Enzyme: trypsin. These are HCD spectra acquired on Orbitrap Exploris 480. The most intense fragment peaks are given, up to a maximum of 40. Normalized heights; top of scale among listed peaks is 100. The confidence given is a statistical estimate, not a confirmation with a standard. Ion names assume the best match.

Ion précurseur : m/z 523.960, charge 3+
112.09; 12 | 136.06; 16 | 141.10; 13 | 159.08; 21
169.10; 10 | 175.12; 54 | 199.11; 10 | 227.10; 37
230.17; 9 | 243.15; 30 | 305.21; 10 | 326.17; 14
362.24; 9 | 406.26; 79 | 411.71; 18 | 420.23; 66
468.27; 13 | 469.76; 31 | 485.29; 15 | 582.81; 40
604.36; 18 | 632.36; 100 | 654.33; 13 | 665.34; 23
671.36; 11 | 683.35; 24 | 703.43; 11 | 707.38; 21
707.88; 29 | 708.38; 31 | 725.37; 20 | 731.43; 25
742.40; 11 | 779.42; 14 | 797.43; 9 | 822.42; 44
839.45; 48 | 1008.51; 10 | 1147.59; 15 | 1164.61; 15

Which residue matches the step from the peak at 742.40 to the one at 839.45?
gap=97.05; residue=proline (P); residue mass=97.05

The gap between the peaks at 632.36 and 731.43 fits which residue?
The peaks are 99.07 apart, matching valine (V) with residue mass 99.07.

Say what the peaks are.
632.36,b3
406.26,b1
420.23,y8^2
175.12,y1
839.45,y8
822.42,y8-17
582.81,y11^2
227.10,internal PE
469.76,y9^2
243.15,y4^2
731.43,b4
725.37,y7-17
604.36,a3
411.71,y8-17^2
1164.61,y11
485.29,y4
1147.59,y11-17
326.17,internal PEV
141.10,internal PA-28
654.33,y6-17
468.27,y4-17
112.09,R-17 immonium
703.43,a4
742.40,y7
671.36,y6
199.11,internal PE-28
305.21,cleaved tag
169.10,internal PA

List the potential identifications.
* [TMTpro]-TPEVPAGEGPRR (confidence 99%)

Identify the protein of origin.
TRIO and F-actin-binding protein (TRIOBP, Q9H2D6), residues 1997 to 2008.

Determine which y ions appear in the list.
y1, y4, y6, y7, y8, y9 and y11.

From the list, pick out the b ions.
b1, b3 and b4.

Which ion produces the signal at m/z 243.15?
The ion y4^2 gives the peak at m/z 243.15; it corresponds to the last 4 residues (GPRR), charge 2+.